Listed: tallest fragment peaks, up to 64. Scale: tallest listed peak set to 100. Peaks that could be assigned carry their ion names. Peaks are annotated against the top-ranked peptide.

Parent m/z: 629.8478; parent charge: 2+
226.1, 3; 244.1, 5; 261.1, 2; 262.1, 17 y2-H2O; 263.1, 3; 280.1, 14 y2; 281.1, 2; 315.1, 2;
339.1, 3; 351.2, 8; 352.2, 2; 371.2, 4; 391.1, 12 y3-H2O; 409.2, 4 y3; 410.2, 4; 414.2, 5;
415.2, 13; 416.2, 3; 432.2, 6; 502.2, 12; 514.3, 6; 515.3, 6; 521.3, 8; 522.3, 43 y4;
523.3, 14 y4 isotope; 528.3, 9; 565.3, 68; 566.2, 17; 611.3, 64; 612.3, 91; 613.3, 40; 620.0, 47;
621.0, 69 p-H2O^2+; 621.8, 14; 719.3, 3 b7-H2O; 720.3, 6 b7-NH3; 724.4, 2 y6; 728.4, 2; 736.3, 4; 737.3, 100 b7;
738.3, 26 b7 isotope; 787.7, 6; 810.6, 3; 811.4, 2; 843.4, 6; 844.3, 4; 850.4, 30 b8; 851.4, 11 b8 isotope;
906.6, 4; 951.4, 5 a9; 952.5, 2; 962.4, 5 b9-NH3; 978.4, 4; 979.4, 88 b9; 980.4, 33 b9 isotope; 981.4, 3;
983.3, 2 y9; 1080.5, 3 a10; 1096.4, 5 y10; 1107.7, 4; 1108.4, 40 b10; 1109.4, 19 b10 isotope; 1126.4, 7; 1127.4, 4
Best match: R[Label:13C(6)]LASTSDIEEK[Label:2H(4)]
Match confidence: 0.98
Modifications: a heavy SILAC label on R1 and a SILAC label on K11; Formula: C45[13C]6H85[2H]4N15O21; Calculated mass: 1257.6810 Da; Bonds covered: 7 of 10; Species: Homo sapiens; Precursor neutral mass: 1257.681 Da

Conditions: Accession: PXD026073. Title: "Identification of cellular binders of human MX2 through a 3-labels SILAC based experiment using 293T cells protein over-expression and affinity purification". Species of origin: Homo sapiens. The study searches for cellular proteins that bind the interferon-induced antiviral protein MX2 in human 293T cells. Tagged MX2, MX1, the MX2 R11-13A mutant, GFP or GFP fused to the MX2 amino-terminal domain, or empty vector were over-expressed in cells labelled by 3-plex SILAC, affinity purified, pooled and compared by binding protein ratios. Conditions of this sample: strain: 293T; material: cell lysate; extract: streptavidin affinity purification. Proteolysis: trypsin. Instrument used: LTQ Orbitrap Velos. Fragment m/z values are accurate only to about 0.5.